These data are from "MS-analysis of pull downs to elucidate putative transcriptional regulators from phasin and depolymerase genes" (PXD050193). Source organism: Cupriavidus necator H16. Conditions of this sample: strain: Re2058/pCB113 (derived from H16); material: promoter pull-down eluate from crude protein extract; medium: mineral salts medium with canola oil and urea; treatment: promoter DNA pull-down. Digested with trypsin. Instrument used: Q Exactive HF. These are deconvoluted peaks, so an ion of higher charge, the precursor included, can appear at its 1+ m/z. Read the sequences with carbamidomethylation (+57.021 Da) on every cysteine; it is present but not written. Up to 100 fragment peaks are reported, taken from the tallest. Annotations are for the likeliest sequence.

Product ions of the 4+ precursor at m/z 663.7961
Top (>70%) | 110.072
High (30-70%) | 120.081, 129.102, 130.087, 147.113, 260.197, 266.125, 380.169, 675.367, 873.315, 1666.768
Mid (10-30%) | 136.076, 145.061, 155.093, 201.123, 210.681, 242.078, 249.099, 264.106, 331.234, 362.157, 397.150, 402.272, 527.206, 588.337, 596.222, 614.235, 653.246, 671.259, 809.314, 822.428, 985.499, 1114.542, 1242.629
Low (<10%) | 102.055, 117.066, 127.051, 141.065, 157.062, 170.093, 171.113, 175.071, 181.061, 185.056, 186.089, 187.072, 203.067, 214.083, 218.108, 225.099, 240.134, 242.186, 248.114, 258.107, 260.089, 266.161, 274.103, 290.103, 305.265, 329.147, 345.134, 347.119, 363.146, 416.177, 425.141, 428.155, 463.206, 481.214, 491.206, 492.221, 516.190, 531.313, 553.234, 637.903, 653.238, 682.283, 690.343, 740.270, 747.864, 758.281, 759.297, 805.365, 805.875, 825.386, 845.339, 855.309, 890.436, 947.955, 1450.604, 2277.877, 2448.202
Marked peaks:
147.113	y1 +K
260.197	y2 +L
331.234	y3 +A
402.272	y4 +A
531.313	y5 +E
266.161	y5(2+)
588.337	y6 +G
675.367	y7 +S
822.428	y8 +F
985.499	y9 +Y
1114.542	y10 +E
1242.629	y11 +K
690.343	y12(2+) +H
747.864	y13(2+) +D
1666.768	y15 +GD
890.436	y16(2+) +I
947.955	y17(2+) +D
266.125	b2 +HQ
380.169	b3 +N
527.206	b4 +M(ox)
264.106	b4(2+)
614.235	b5 +S
671.259	b6 +G
758.281	b7 +S
873.315	b8 +D
129.102	y1-H2O
130.087	y1-NH3
242.186	y2-H2O
825.386	y15-NH3(2+)
248.114	b2-H2O
249.099	b2-NH3
362.157	b3-H2O
363.146	b3-NH3
463.206	b4-CH4SO
596.222	b5-H2O
653.246	b6-H2O
740.270	b7-H2O
809.314	b8-CH4SO
855.309	b8-H2O
428.155	b8-H2O(2+)
117.066	internal-SG-CO
127.051	internal-SG-H2O
145.061	internal-SG
171.113	internal-IG
175.071	internal-SD-CO
185.056	internal-SD-H2O
187.072	internal-GE
203.067	internal-SD
242.078	internal-GSD-H2O
258.107	internal-GEA
260.089	internal-GSD
274.103	internal-SGE
329.147	internal-GEAA
347.119	internal-SGSD
425.141	internal-GDDH
102.055	immonium E
110.072	immonium H
120.081	immonium F
136.076	immonium Y
Candidates, best first:
  HQNM(ox)SGSDIGDDHKEYFSGEAALK (0.99)
Explained intensity: 83%; Protein match: Isocitrate lyase (iclA, Q0K9L3); Organism: Cupriavidus necator; Measured neutral mass: 2651.155 Da; Order not shown by the fragments: H1-Q2, G10-D11